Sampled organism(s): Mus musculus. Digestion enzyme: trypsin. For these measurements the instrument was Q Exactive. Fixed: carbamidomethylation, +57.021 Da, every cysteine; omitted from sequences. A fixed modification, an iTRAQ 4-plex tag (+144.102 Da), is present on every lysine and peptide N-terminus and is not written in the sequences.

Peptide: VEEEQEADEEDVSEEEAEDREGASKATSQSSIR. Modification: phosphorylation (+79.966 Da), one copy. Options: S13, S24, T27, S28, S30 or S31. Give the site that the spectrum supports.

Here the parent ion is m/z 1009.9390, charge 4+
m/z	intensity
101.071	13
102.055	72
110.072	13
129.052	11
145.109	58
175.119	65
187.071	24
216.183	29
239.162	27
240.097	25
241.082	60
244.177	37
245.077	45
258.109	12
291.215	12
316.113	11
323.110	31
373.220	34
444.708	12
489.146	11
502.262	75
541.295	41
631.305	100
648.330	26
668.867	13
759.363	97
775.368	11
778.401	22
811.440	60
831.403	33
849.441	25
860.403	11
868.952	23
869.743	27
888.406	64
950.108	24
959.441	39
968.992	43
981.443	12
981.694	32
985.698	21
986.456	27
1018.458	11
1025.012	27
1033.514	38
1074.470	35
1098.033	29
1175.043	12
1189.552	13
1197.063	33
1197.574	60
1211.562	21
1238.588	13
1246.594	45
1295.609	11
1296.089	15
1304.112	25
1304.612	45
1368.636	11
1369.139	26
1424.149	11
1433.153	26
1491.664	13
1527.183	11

The position is S13, as in VEEEQEADEEDVS(ph)EEEAEDREGASKATSQSSIR. A fit to y(14)³⁺ at 541.295, y(14)²⁺ at 811.440 and y(17)²⁺ at 968.992 is obtained with S13 and not with S24. What is seen for y(14)³⁺ at 541.295, y(14)²⁺ at 811.440 and y(17)²⁺ at 968.992 fits S13 and does not fit T27. The ion evidence from y(14)³⁺ at 541.295, y(14)²⁺ at 811.440 and y(17)²⁺ at 968.992 matches a modified S13 and not a modification on S28.

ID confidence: secure
Peak annotations:
imm Q	101.071
imm E	102.055
whole tag	145.109
y(1)	175.119
internal AD	187.071
a(1)	216.183
internal EQ-H2O	240.097
b(1)	244.177
internal DE	245.077
internal EQ	258.109
internal EAD	316.113
b(2)	373.220
internal DEED	489.146
b(3)	502.262
y(14)³⁺	541.295
b(4)	631.305
y(12)²⁺	668.867
b(5)	759.363
y(20)³⁺	775.368
y(7)	778.401
y(14)²⁺	811.440
y(8)	849.441
y(15)²⁺	868.952
b(6)	888.406
b(7)	959.441
y(17)²⁺	968.992
y(18)²⁺	1033.514
b(8)	1074.470
y(19)²⁺	1098.033
y(21)-H3PO4²⁺	1197.063
y(21)-H3PO4²⁺ M+1	1197.574
y(22)-H3PO4²⁺	1246.594
y(23)-H3PO4²⁺	1304.112
y(23)-H3PO4²⁺ M+1	1304.612
y(24)-H3PO4²⁺	1368.636
y(24)-H3PO4²⁺ M+1	1369.139
y(25)-H3PO4²⁺	1433.153